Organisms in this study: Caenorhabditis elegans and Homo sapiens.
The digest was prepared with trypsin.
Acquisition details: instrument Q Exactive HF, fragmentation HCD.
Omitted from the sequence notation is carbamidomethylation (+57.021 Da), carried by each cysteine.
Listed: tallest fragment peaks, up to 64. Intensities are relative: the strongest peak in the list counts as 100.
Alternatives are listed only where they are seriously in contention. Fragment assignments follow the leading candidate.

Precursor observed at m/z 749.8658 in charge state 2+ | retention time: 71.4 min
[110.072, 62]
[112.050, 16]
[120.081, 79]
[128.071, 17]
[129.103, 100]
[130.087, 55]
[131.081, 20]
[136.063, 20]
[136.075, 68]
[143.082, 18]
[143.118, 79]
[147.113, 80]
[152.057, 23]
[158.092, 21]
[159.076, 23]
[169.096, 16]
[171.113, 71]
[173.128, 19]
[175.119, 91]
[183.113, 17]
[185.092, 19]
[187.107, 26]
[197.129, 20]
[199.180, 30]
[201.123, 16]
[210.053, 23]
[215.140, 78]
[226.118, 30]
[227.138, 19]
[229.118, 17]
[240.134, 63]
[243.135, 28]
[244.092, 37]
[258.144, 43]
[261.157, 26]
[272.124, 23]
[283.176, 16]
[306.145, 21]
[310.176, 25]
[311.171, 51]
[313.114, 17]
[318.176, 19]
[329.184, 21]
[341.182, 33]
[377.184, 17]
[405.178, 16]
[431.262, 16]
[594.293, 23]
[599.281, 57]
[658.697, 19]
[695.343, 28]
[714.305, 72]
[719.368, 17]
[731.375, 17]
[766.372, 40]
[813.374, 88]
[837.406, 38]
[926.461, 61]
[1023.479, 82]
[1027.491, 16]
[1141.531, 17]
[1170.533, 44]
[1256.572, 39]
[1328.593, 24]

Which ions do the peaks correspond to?
120.08 F immonium, 129.10 y1-H2O, 130.09 y1-NH3, 143.12 a2, 147.11 y1, 171.11 b2, 240.13 b3-H2O, 258.14 b3, 272.12 internal-EAA, 306.15 internal-SAF, 311.17 b4-H2O, 329.18 b4, 405.18 internal-AFGE, 594.29 y5, 695.34 y6, 766.37 y7, 837.41 y8, 1023.48 y10, 1170.53 y11, 1328.59 y13

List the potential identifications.
AVSAFGEAATSCTVK
P(correct): 99%

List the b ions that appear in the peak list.
b2, b3 and b4.

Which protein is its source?
Kettin homolog (ketn-1, V6CLP5, Caenorhabditis elegans), residues 2203 to 2217.